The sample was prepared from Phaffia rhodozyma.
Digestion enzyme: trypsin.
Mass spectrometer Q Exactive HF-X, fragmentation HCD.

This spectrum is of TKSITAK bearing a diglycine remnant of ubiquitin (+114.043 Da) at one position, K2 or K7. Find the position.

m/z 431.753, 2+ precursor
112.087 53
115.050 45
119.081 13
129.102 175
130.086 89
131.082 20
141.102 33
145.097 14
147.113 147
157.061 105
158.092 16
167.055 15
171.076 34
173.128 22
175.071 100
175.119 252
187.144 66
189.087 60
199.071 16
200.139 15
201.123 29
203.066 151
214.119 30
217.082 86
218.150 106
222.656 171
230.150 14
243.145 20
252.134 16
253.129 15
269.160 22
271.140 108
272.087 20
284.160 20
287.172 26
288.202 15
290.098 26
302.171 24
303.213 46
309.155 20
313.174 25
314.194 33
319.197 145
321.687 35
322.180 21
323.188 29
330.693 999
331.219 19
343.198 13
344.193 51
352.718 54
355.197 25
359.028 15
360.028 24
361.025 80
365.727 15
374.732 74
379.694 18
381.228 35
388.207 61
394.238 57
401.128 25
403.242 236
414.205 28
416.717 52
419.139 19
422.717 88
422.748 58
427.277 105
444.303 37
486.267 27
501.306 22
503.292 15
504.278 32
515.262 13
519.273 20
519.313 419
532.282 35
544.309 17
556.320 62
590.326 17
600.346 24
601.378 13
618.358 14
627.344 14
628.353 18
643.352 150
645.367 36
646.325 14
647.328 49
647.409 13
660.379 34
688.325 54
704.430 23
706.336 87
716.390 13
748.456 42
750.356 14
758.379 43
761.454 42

The site that agrees with y1 at 147.113, y3 at 319.197 and y5 at 519.313 is K2 and not K7. Position of the modification: K2. Written out: TK(gg)SITAK.

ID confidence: secure
Fragment ions:
  147.113 y1
  218.150 y2
  319.197 y3
  519.313 y5
  761.454 y6
  381.228 y6 2+
  344.193 b2
  544.309 b4
  716.390 b6
  129.102 y1-H2O
  130.086 y1-NH3
  200.139 y2-H2O
  201.123 y2-NH3
  302.171 y3-NH3
  501.306 y5-H2O
  627.344 b5-H2O
  422.748 precursor-H2O 2+
Probably mixed in: SDSEIRR, 2+, precursor 431.72. Ions: y1 175.119, b2 203.066, b3 290.098, y2 331.219, b4 419.139, y3 444.303, y5 660.379, b6 688.325